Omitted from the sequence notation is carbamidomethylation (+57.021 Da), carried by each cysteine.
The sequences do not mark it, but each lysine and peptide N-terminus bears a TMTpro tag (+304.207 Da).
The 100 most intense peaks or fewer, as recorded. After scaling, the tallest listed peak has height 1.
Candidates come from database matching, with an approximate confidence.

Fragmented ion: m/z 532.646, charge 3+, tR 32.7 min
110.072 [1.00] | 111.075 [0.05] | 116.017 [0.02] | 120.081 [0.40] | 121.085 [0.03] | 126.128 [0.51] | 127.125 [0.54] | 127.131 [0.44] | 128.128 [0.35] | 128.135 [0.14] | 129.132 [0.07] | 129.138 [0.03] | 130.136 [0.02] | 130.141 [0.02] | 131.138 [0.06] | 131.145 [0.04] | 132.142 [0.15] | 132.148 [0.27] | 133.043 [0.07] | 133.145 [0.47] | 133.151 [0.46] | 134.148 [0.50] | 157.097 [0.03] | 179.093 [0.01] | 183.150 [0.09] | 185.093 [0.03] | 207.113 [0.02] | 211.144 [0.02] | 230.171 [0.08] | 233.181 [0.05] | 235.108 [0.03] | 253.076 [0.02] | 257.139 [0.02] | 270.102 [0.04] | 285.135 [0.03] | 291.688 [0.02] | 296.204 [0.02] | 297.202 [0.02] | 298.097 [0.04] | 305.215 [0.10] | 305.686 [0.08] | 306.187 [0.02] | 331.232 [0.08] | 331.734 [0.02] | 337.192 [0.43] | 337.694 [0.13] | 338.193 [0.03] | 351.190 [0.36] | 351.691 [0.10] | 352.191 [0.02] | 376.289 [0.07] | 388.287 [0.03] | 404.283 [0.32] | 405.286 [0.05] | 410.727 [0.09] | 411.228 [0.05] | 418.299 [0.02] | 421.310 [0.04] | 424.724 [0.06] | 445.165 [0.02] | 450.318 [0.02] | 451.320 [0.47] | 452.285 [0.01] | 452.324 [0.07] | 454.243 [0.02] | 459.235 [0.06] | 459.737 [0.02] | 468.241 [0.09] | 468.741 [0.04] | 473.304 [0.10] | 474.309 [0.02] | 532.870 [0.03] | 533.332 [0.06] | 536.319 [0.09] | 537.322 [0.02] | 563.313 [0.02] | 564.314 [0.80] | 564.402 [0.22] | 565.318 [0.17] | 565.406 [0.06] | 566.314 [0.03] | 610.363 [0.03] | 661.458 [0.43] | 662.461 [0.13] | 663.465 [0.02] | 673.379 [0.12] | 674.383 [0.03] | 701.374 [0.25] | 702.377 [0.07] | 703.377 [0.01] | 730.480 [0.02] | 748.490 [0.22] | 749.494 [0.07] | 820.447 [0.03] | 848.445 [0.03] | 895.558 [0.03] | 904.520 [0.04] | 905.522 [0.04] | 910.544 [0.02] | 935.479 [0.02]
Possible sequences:
- VCHFSPLK [0.99]
PTMs: only the fixed ones | Theoretical neutral mass: 1594.9151 Da | Intensity explained: 87% | Backbone bonds with an ion: 7 of 7 | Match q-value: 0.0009 | Protein: Proliferation-associated protein 2G4 (PA2G4, Q9UQ80) | Protein positions: 86-93 | Species: Homo sapiens | Measured neutral mass: 1594.916 Da | Termini: one end was not made by the enzyme | Residues the ladder does not order: none
Annotation: 451.320 = y1+, 564.402 = y2+, 661.458 = y3+, 331.232 = y3++, 748.490 = y4+, 895.558 = y5+, 404.283 = b1+, 564.314 = b2+, 701.374 = b3+, 351.190 = b3++, 848.445 = b4+, 424.724 = b4++, 935.479 = b5+, 468.241 = b5++, 730.480 = y4-H2O+, 459.235 = b5-H2O++, 376.289 = a1+, 536.319 = a2+, 673.379 = a3+, 820.447 = a4+, 157.097 = int(SP-CO), 183.150 = int(PL-CO), 185.093 = int(SP), 207.113 = int(FS-CO), 211.144 = int(PL), 235.108 = int(FS), 257.139 = int(HF-CO), 270.102 = int(CH-CO), 285.135 = int(HF), 298.097 = int(CH), 445.165 = int(CHF), 110.072 = immonium H, 120.081 = immonium F, 133.043 = immonium C(cam), 305.215 = tag ion, 126.128 = reporter, 127.125 = reporter, 127.131 = reporter, 128.128 = reporter, 128.135 = reporter, 129.132 = reporter, 129.138 = reporter, 130.136 = reporter, 130.141 = reporter, 131.138 = reporter, 131.145 = reporter, 132.142 = reporter, 132.148 = reporter, 133.145 = reporter, 133.151 = reporter, 134.148 = reporter, 111.075 = immonium H isotope, 121.085 = immonium F isotope, 331.734 = y3++ isotope, 351.691 = b3++ isotope, 352.191 = b3++ 2nd isotope, 405.286 = b1+ isotope, 452.324 = y1+ isotope, 459.737 = b5-H2O++ isotope, 468.741 = b5++ isotope, 537.322 = a2+ isotope, 565.318 = b2+ isotope, 565.406 = y2+ isotope, 662.461 = y3+ isotope, 663.465 = y3+ 2nd isotope, 674.383 = a3+ isotope, 702.377 = b3+ isotope, 703.377 = b3+ 2nd isotope, 749.494 = y4+ isotope

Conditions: Sampled organism(s): Homo sapiens. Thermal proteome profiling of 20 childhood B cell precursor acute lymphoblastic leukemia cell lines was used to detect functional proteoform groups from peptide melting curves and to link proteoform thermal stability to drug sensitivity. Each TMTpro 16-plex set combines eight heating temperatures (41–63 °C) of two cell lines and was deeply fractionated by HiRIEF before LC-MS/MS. The sample: material: cells; health: childhood B cell precursor acute lymphoblastic leukemia; extract: soluble protein after heat treatment; fraction: 57. Proteolysis was carried out with trypsin. Note that the data were acquired on Q Exactive HF with HCD fragmentation.